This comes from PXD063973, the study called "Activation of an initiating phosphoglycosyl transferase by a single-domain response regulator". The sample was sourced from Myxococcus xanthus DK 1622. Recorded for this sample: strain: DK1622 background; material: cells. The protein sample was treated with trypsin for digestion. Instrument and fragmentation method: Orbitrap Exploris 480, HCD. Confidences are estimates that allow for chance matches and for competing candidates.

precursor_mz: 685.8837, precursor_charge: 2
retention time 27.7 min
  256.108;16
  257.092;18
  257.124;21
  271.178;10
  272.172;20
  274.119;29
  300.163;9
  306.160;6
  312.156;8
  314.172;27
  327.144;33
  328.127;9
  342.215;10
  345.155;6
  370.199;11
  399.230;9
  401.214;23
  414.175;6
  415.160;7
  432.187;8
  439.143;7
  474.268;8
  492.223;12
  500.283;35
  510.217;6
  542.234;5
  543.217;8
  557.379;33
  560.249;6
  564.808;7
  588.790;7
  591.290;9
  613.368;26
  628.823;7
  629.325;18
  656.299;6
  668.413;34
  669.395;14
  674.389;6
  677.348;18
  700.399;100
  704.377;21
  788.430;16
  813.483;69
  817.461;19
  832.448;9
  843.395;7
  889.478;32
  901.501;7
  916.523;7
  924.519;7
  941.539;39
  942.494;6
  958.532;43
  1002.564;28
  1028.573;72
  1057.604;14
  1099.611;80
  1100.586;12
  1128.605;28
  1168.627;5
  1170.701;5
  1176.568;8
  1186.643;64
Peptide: AELVGLNTVGLER
Confidence: probable, 90%
Modifications: none | Error: -2.7 ppm | Intensity explained: 11% | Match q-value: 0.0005 | Species: Myxococcus xanthus | Measured neutral mass: 1369.753 Da | Stretches of unproven order: A1-E2, T8-V9, G10-R13
Annotation:
- 958.532: y9+
- 314.172: b3+
- 788.430: y7+
- 1057.604: y10+
- 399.230: y3-H2O+
- 474.268: y4+
- 901.501: y8+
- 674.389: y6+
- 1170.701: y11+